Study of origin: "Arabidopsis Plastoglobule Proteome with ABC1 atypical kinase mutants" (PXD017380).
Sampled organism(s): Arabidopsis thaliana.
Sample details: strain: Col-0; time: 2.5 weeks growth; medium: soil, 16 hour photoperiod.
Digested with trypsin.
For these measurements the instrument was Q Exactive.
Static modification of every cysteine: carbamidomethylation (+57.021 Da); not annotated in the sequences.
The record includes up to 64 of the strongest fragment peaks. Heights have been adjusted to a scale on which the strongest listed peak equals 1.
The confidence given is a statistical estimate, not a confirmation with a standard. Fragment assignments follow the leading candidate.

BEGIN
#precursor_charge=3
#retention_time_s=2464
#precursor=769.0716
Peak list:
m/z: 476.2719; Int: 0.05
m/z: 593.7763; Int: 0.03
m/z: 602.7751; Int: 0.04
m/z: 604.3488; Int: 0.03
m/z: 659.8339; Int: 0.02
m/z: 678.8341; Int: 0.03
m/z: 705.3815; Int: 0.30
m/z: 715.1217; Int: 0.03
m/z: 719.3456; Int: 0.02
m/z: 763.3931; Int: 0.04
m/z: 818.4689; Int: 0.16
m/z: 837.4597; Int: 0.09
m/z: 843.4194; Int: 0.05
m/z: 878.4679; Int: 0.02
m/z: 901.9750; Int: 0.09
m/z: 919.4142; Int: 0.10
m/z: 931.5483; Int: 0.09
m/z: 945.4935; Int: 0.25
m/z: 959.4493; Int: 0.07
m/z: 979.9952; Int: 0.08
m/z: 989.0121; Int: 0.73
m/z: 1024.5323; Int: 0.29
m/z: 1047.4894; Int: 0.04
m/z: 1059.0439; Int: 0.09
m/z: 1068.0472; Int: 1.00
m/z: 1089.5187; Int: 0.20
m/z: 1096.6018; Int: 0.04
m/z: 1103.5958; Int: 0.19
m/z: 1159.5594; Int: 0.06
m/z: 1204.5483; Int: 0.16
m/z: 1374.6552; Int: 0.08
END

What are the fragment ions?
476.2719 [y4] | 705.3815 [y6] | 763.3931 [p-NH3^3] | 818.4689 [y7] | 837.4597 [y15^2] | 901.9750 [y16^2] | 931.5483 [y8] | 945.4935 [y17^2] | 989.0121 [y18^2] | 1024.5323 [y19^2] | 1059.0439 [y20-H2O^2] | 1068.0472 [y20^2] | 1089.5187 [b11] | 1103.5958 [y10] | 1374.6552 [b14]

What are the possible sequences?
GLSASSETRAEIGDLITQLESK
Match confidence: 99%